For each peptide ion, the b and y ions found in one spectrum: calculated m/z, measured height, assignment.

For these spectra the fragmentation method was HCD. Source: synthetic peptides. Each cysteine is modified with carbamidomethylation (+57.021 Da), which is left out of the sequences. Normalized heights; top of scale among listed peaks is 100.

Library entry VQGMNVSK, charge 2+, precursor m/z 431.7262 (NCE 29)
(147.113 | 8.0) [y1],
(228.134 | 19.0) [b2],
(234.145 | 22.0) [y2],
(285.156 | 3.0) [b3],
(333.213 | 9.0) [y3],
(382.192 | 4.0) [y7^2],
(447.256 | 10.0) [y4],
(578.297 | 5.0) [y5],
(635.318 | 100.0) [y6],
(763.377 | 17.0) [y7]

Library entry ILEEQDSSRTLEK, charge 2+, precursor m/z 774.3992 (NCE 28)
(147.113 | 25.0) [y1],
(227.175 | 63.0) [b2],
(276.155 | 23.0) [y2],
(356.218 | 22.0) [b3],
(389.239 | 7.0) [y3],
(485.261 | 9.0) [b4],
(490.287 | 8.0) [y4],
(532.273 | 11.0) [y9^2],
(580.283 | 11.0) [b10^2],
(596.794 | 37.0) [y10^2],
(613.319 | 7.0) [b5],
(646.388 | 4.0) [y5],
(661.315 | 100.0) [y11^2],
(701.346 | 10.0) [b12^2],
(717.857 | 93.0) [y12^2],
(728.346 | 7.0) [b6],
(733.420 | 10.0) [y6],
(820.452 | 38.0) [y7],
(935.479 | 43.0) [y8],
(1058.511 | 7.0) [b9],
(1063.538 | 42.0) [y9],
(1159.559 | 10.0) [b10],
(1192.580 | 46.0) [y10],
(1272.643 | 30.0) [b11],
(1321.623 | 66.0) [y11],
(1401.686 | 34.0) [b12],
(1434.707 | 7.0) [y12]

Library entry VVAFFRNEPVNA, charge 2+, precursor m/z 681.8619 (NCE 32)
(199.144 | 5.0) [b2],
(204.098 | 93.0) [y2],
(270.181 | 60.0) [b3],
(303.166 | 4.0) [y3],
(400.219 | 41.0) [y4],
(417.250 | 8.0) [b4],
(482.256 | 9.0) [b8^2],
(530.782 | 7.0) [b9^2],
(564.318 | 2.0) [b5],
(643.305 | 2.0) [y6],
(720.419 | 11.0) [b6],
(799.406 | 23.0) [y7],
(834.462 | 12.0) [b7],
(946.474 | 57.0) [y8],
(963.505 | 100.0) [b8],
(1060.557 | 7.0) [b9],
(1093.542 | 83.0) [y9],
(1159.626 | 66.0) [b10]

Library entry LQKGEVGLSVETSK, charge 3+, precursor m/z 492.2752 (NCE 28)
(147.113 | 3.0) [y1],
(234.145 | 7.0) [y2],
(242.150 | 9.0) [b2],
(282.155 | 3.0) [y5^2],
(325.671 | 8.0) [y6^2],
(328.192 | 4.0) [b6^2],
(335.193 | 14.0) [y3],
(356.703 | 4.0) [b7^2],
(382.213 | 5.0) [y7^2],
(413.245 | 3.0) [b8^2],
(427.266 | 1.0) [b4],
(456.761 | 3.0) [b9^2],
(464.235 | 28.0) [y4],
(556.309 | 10.0) [b5],
(563.304 | 28.0) [y5],
(617.338 | 12.0) [y12^2],
(650.336 | 100.0) [y6],
(655.377 | 9.0) [b6],
(681.367 | 5.0) [y13^2],
(712.399 | 34.0) [b7],
(763.420 | 9.0) [y7],
(820.441 | 23.0) [y8],
(825.483 | 7.0) [b8],
(912.515 | 2.0) [b9],
(1105.573 | 2.0) [y11]

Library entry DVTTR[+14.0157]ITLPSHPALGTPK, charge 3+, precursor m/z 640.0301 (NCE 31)
(147.113 | 7.0) [y1],
(215.103 | 7.0) [b2],
(244.166 | 32.0) [y2],
(294.161 | 7.0) [b5^2],
(316.150 | 1.0) [b3],
(342.208 | 23.0) [y7^2],
(401.227 | 2.0) [b7^2],
(402.235 | 6.0) [y4],
(410.737 | 13.0) [y8^2],
(457.769 | 2.0) [b8^2],
(502.780 | 18.0) [y10^2],
(515.319 | 3.0) [y5],
(586.356 | 9.0) [y6],
(609.846 | 9.0) [y12^2],
(618.341 | 20.0) [b11^2],
(666.388 | 6.0) [y13^2],
(666.867 | 5.0) [b12^2],
(683.409 | 100.0) [y7],
(700.399 | 8.0) [b6],
(702.386 | 17.0) [b13^2],
(758.928 | 10.0) [b14^2],
(787.438 | 14.0) [b15^2],
(801.446 | 17.0) [b7],
(820.468 | 8.0) [y8],
(837.962 | 10.0) [b16^2],
(852.494 | 13.0) [y16^2],
(907.500 | 7.0) [y9],
(914.531 | 50.0) [b8],
(1004.552 | 19.0) [y10],
(1098.615 | 54.0) [b10],
(1235.674 | 23.0) [b11]

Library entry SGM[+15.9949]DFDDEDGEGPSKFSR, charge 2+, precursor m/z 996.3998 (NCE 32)
(175.119 | 11.0) [y1],
(262.151 | 18.0) [y2],
(292.096 | 10.0) [b3],
(407.123 | 22.0) [b4],
(409.219 | 39.0) [y3],
(537.314 | 20.0) [y4],
(554.192 | 10.0) [b5],
(662.294 | 13.0) [y12^2],
(719.808 | 9.0) [y13^2],
(721.399 | 23.0) [y6],
(778.421 | 75.0) [y7],
(793.342 | 25.0) [y14^2],
(907.463 | 12.0) [y8],
(964.485 | 100.0) [y9],
(1079.512 | 39.0) [y10],
(1208.554 | 36.0) [y11],
(1323.581 | 43.0) [y12],
(1438.608 | 43.0) [y13],
(1585.677 | 11.0) [y14],
(1700.703 | 11.0) [y15]

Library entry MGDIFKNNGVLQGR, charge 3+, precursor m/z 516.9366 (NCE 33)
(175.119 | 10.0) [y1],
(189.069 | 13.0) [b2],
(232.140 | 15.0) [y2],
(237.145 | 4.0) [y4^2],
(304.096 | 35.0) [b3],
(360.199 | 30.0) [y3],
(417.180 | 3.0) [b4],
(460.718 | 2.0) [b8^2],
(473.283 | 100.0) [y4],
(489.229 | 3.0) [b9^2],
(493.281 | 28.0) [y9^2],
(564.249 | 4.0) [b5],
(566.815 | 30.0) [y10^2],
(572.352 | 15.0) [y5],
(623.357 | 13.0) [y11^2],
(629.373 | 26.0) [y6],
(680.870 | 15.0) [y12^2],
(709.381 | 54.0) [y13^2],
(743.416 | 23.0) [y7],
(806.387 | 3.0) [b7],
(857.459 | 59.0) [y8],
(977.451 | 10.0) [b9],
(985.554 | 15.0) [y9],
(1076.519 | 1.0) [b10],
(1132.622 | 8.0) [y10]

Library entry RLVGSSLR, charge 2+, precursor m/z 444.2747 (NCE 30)
(175.119 | 100.0) [y1],
(270.192 | 3.0) [b2],
(369.261 | 4.0) [b3],
(426.282 | 6.0) [b4],
(513.314 | 10.0) [b5],
(519.289 | 23.0) [y5],
(600.346 | 60.0) [b6],
(618.357 | 51.0) [y6],
(713.430 | 49.0) [b7],
(731.441 | 57.0) [y7]

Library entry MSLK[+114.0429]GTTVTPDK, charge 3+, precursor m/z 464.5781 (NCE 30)
(147.113 | 21.0) [y1],
(180.100 | 2.0) [y3^2],
(219.080 | 16.0) [b2],
(230.624 | 4.0) [y4^2],
(262.140 | 15.0) [y2],
(280.158 | 1.0) [y5^2],
(287.655 | 2.0) [b4^2],
(330.682 | 2.0) [y6^2],
(359.193 | 100.0) [y3],
(417.213 | 1.0) [b7^2],
(460.240 | 74.0) [y4],
(517.271 | 2.0) [b9^2],
(530.785 | 13.0) [y9^2],
(559.309 | 26.0) [y5],
(574.302 | 7.0) [b4],
(587.327 | 5.0) [y10^2],
(630.843 | 5.0) [y11^2],
(631.323 | 5.0) [b5],
(660.356 | 25.0) [y6],
(732.371 | 4.0) [b6],
(761.404 | 5.0) [y7],
(818.425 | 25.0) [y8],
(833.419 | 7.0) [b7],
(1060.563 | 4.0) [y9]

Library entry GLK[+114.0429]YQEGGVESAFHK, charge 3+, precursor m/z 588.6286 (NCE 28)
(147.113 | 12.0) [y1],
(171.113 | 17.0) [b2],
(284.172 | 26.0) [y2],
(295.158 | 2.0) [y5^2],
(352.690 | 1.0) [b5^2],
(359.680 | 7.0) [y6^2],
(409.214 | 8.0) [y7^2],
(413.251 | 48.0) [b3],
(417.211 | 3.0) [b6^2],
(431.240 | 15.0) [y3],
(437.725 | 8.0) [y8^2],
(445.722 | 1.0) [b7^2],
(466.235 | 15.0) [y9^2],
(474.233 | 2.0) [b8^2],
(502.277 | 12.0) [y4],
(530.757 | 5.0) [y10^2],
(576.314 | 12.0) [b4],
(589.309 | 100.0) [y5],
(594.786 | 5.0) [y11^2],
(676.318 | 22.0) [y12^2],
(704.373 | 11.0) [b5],
(718.352 | 83.0) [y6],
(740.857 | 5.0) [b13^2],
(797.386 | 27.0) [y13^2],
(817.420 | 14.0) [y7],
(833.415 | 8.0) [b6],
(874.442 | 19.0) [y8],
(890.437 | 5.0) [b7],
(931.463 | 38.0) [y9],
(947.458 | 21.0) [b8],
(1046.526 | 5.0) [b9],
(1060.506 | 19.0) [y10],
(1188.564 | 3.0) [y11]